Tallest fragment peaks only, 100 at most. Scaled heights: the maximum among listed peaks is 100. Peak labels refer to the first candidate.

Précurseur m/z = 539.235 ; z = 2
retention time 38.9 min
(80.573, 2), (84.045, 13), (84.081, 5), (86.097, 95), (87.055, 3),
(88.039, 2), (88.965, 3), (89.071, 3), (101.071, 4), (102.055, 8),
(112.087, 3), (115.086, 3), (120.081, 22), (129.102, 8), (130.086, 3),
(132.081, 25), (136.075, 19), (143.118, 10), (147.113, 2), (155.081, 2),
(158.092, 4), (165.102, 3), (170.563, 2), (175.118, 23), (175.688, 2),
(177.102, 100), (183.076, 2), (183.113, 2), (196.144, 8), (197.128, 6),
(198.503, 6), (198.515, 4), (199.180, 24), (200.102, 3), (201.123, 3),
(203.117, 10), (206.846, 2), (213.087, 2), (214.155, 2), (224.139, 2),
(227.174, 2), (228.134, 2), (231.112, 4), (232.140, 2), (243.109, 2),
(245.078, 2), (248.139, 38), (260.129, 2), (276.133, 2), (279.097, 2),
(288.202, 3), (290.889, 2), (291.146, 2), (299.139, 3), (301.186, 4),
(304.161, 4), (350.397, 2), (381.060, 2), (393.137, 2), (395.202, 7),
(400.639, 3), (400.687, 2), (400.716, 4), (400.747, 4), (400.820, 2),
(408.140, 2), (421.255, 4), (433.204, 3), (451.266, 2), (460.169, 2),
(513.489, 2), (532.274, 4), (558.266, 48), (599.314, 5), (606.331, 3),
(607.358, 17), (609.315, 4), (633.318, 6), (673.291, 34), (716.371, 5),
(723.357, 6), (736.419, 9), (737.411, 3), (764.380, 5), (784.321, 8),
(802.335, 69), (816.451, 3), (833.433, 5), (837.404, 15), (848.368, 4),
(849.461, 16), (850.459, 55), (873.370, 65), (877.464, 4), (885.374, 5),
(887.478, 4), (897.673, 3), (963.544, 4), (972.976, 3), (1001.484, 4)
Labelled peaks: 84.045 Imm-E-H2O; 84.081 Imm-K-NH3; 88.039 Imm-D; 102.055 Imm-E; 112.087 Imm-R-NH3; 136.075 Imm-Y; 158.092 y1-NH3; 175.118 y1; 248.139 a2; 276.133 b2; 673.291 y5; 784.321 y6-H2O; 802.335 y6; 885.374 y7-CH4SO
Proposed sequence: KM[Oxidation]EGDYYR - leaning
Observed mass: 1076.455 Da

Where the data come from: Species: Schistosoma mansoni. Reanalysis of shotgun proteomics data from dissected esophageal fragments of adult Schistosoma mansoni worms, aimed at characterising esophageal gland proteins (such as MEG proteins) as potential vaccine antigens. The original design compared esophageal fragments with the posterior male body as a reference proteome. Recorded for this sample: material: esophageal fragment of adult worm; time: adult, 45 days after mouse infection. Protease for the digest: trypsin. Data acquired on Q Exactive HF.